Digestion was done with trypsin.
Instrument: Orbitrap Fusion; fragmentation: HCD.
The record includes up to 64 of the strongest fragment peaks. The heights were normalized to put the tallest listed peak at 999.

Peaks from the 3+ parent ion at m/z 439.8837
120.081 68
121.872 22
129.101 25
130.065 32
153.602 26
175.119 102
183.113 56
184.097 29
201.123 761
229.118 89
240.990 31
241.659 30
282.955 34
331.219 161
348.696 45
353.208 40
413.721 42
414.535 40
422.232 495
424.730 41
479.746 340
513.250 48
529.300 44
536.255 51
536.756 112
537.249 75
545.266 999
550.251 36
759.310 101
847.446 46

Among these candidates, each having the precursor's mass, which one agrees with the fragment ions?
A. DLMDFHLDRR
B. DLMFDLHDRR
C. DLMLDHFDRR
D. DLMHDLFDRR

A, namely DLMDFHLDRR.

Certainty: near certain
Annotation: imm(F) = 120.081, y1 = 175.119, a2 = 201.123, b2 = 229.118, y2 = 331.219, y5++ = 348.696, y6-NH3++ = 413.721, y6++ = 422.232, y7++ = 479.746, y8-H2O++ = 536.255, y8-NH3++ = 536.756, y8++ = 545.266, b6 = 759.310